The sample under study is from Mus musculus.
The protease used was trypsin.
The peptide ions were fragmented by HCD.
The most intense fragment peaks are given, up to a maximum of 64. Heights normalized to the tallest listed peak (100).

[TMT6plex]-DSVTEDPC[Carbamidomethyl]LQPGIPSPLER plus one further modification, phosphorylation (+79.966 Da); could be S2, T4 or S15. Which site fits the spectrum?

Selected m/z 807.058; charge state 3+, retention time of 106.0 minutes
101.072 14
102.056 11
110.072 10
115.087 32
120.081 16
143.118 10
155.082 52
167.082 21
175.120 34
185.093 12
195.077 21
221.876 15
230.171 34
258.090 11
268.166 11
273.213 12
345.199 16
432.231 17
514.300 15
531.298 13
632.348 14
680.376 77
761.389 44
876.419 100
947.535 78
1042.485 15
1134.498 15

The ions b4 at 632.348, b5 at 761.389 and b6 at 876.419 fit S15 and not T4. On the basis of b2 at 432.231, b5 at 761.389 and b6 at 876.419, the site that fits is S15, not S2. Localized to S15: [TMT6plex]-DSVTEDPC[Carbamidomethyl]LQPGIPS[Phospho]PLER.

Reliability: 0.99
Peak identities: 175.120 (y1 +R), 514.300 (y4 +PLE), 345.199 (b1 +[TMT6plex]-D), 432.231 (b2 +S), 531.298 (b3 +V), 632.348 (b4 +T), 761.389 (b5 +E), 876.419 (b6 +D), 680.376 (y6-H3PO4), 947.535 (y9-H3PO4), 155.082 (int. PG), 258.090 (int. PC[Carbamidomethyl]), 268.166 (int. PGI), 101.072 (imm. Q), 102.056 (imm. E), 230.171 (intact tag)